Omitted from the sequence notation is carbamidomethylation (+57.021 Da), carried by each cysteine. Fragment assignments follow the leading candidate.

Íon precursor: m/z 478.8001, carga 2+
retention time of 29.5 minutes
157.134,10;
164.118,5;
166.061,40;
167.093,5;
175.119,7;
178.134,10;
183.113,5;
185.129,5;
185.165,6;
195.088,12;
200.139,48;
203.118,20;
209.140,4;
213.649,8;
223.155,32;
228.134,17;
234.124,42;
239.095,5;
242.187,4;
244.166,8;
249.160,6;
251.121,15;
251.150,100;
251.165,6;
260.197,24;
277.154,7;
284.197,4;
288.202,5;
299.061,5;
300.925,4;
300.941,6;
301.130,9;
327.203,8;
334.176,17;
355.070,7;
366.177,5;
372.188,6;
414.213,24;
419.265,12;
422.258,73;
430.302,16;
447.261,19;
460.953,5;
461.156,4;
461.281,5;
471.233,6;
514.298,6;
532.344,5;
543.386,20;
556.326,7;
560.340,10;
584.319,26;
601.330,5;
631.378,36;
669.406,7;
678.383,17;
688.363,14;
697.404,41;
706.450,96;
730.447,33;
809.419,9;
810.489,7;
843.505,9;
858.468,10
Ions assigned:
a2: 223.155
y2-H2O: 242.187
int YI-CO: 249.160
b2: 251.150
y2: 260.197
int YI: 277.154
int IGI: 284.197
int HY: 301.130
int YIG: 334.176
b3: 414.213
y7 2+: 422.258
y4: 430.302
int YIGI: 447.261
int HYIG: 471.233
y5: 543.386
a5: 556.326
b5: 584.319
a6: 669.406
b6: 697.404
y6: 706.450
b7: 810.489
y7: 843.505
Leading candidate: LHYIGIIK, almost certain
Mods: none
Molecular formula: C47H77N11O10
Mass error: +0.2 ppm
Bonds covered: 7 of 7
Order taken from the database: none

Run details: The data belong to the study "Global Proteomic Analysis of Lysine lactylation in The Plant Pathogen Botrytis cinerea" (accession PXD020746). The enzyme used for digestion was trypsin. The measurements used Q Exactive HF as the mass spectrometer and HCD for fragmentation.